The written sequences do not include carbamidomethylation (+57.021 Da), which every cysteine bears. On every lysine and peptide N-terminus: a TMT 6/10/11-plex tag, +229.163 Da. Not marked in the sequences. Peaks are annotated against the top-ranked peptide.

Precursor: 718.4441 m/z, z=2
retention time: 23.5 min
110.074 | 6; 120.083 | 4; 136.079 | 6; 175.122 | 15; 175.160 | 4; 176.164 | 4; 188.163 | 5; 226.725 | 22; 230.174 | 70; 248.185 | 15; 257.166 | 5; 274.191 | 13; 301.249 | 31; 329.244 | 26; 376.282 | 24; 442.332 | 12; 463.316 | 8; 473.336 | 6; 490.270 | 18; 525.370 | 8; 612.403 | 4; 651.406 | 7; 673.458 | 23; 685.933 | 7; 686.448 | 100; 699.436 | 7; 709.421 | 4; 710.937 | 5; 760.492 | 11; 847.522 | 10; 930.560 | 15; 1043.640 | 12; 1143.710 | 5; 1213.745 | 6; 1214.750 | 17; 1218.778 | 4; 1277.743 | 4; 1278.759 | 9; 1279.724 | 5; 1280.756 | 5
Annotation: [(230.174, "tag ion"), (301.249, "a1"), (329.244, "b1"), (376.282, "y1"), (442.332, "b2"), (463.316, "y2"), (525.370, "b3-CH4SO"), (612.403, "b4-CH4SO"), (673.458, "y4"), (686.448, "precursor-CH4SO^2"), (699.436, "b5-CH4SO"), (760.492, "y5"), (847.522, "y6"), (930.560, "y7-CH4SO"), (1043.640, "y8-CH4SO")]
Match: VLM(ox)SSPLSK
Reliability: 99%
Runners-up: none
Modified residues: oxidation on M3; Calculated mass: 1434.8522 Da; Precursor error: +14.9 ppm; Share of listed intensity explained: 64%; Bond coverage: 7 of 8; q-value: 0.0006; Precursor neutral mass: 1434.874 Da; Residues whose order the peaks leave open: P6-L7

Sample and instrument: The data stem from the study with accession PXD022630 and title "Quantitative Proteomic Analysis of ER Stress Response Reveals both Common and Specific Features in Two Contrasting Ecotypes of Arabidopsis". Organism of origin: Arabidopsis thaliana. The peptides result from digestion with trypsin. Instrument: Q Exactive; fragmentation: HCD.